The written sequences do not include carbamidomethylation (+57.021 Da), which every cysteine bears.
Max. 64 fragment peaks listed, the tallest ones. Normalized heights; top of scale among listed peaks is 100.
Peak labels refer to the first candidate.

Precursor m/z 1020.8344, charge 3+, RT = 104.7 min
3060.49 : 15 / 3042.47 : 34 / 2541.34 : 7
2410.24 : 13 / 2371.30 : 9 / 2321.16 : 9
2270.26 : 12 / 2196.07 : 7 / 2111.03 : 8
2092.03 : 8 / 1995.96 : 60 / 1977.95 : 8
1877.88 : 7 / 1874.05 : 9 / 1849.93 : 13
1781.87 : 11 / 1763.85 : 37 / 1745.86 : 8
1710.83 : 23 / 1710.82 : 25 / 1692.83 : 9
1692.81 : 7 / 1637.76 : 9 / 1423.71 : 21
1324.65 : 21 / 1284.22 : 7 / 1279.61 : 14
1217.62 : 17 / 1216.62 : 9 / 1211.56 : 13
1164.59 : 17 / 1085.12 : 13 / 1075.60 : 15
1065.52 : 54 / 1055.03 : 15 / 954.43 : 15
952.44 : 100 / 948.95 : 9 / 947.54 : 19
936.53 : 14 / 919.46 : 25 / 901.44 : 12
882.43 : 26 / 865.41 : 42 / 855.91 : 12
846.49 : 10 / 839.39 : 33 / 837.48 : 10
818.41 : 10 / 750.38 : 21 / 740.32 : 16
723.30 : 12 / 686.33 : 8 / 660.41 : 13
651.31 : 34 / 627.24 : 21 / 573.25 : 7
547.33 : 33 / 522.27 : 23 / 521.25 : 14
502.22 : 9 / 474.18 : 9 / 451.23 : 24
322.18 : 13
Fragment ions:
- y2 +FR, 322.18
- y3 +E, 451.23
- y4 +A, 522.27
- y5 +E, 651.31
- y6 +V, 750.38
- y7 +D, 865.41
- y8 +S, 952.44
- y9 +L, 1065.52
- y10 +V, 1164.59
- y11 +D, 1279.61
- y15, 1637.76
- y17 +IV, 1849.93
- y22, 2321.16
- y23²⁺ +I, 1217.62
- b5, 627.24
- b6 +I, 740.32
- b7 +V, 839.39
- b8 +D, 954.43
- b11 +TGV, 1211.56
- b12 +I, 1324.65
- b13 +V, 1423.71
- b16 +ADT, 1710.82
- b17 +A, 1781.87
- b19 +DV, 1995.96
- b21 +LS, 2196.07
- b6-NH3, 723.30
- b16-H2O, 1692.81
- b17-H2O, 1763.85
- b19-H2O, 1977.95
- b20-NH3, 2092.03
Plausible peptides: {"ANYN[+0.9840]YIVDTGVIVADTADVLSDVEAEFR": "possible, 50%", "AN[+0.9840]YNYIVDTGVIVADTADVLSDVEAEFR": "possible, 45%"}
Protein: Baseplate protein J-like barrel domain-containing protein (A0A6M4B7M4)

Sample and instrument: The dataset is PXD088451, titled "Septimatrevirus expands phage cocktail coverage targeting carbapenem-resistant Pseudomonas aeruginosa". Digestion was done with trypsin. The experiment used timsTOF HT as its mass spectrometer.